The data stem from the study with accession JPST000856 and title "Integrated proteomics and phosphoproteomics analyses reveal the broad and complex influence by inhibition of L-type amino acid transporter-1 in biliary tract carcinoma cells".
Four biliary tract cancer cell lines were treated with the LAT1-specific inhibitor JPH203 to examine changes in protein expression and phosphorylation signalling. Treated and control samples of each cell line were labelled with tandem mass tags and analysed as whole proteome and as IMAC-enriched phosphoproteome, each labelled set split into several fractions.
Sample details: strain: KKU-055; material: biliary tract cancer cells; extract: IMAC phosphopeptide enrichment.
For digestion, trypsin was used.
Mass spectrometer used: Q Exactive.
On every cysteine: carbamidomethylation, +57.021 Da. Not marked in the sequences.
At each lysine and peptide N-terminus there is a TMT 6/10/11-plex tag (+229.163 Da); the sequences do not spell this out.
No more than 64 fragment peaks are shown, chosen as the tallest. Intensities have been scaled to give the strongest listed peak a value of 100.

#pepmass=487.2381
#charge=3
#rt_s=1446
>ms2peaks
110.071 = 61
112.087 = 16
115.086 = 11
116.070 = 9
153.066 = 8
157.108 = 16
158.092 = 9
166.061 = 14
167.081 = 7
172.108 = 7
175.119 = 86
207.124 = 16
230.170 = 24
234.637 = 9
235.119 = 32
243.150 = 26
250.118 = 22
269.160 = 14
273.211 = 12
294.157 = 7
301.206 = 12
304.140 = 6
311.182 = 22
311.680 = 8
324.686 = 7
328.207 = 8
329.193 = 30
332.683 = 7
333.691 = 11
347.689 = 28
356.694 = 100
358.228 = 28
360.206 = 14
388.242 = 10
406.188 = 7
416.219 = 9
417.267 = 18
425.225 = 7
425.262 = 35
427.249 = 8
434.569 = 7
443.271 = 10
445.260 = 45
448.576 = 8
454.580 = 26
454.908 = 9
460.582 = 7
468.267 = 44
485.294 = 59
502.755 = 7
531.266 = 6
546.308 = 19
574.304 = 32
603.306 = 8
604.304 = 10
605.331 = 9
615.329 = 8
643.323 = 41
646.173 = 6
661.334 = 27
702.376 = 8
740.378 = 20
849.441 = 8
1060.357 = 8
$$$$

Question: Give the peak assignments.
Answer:
y1 +R 175.12
y3 +GR 388.24
y4 +P 485.29
y4(2+) 243.15
y5(2+) +H 311.68
y6(2+) +P 360.21
b1 +A 301.21
b2 +G 358.23
b3 +S 445.26
b4 +E 574.30
y1-H2O 157.11
y1-NH3 158.09
y4-NH3 468.27
y4-NH3(2+) 234.64
y5-NH3 605.33
y6-NH3 702.38
y9-H3PO4(2+) 502.76
y10-H3PO4(2+) 531.27
b3-H2O 427.25
b5-H3PO4 643.32
b6-H3PO4 740.38
a1 273.21
a3 417.27
a4 546.31
precursor-H3PO4(3+) 454.58
internal PH-CO 207.12
internal PH 235.12
internal PGR 311.18
imm. H 110.07
imm. R-NH3 112.09
whole tag 230.17

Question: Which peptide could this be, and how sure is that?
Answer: {"AGSES(ph)PHPGRR": 0.99}

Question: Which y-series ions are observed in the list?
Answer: y1, y3, y4, y5 and y6.

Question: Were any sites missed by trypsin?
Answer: 1 (after R10).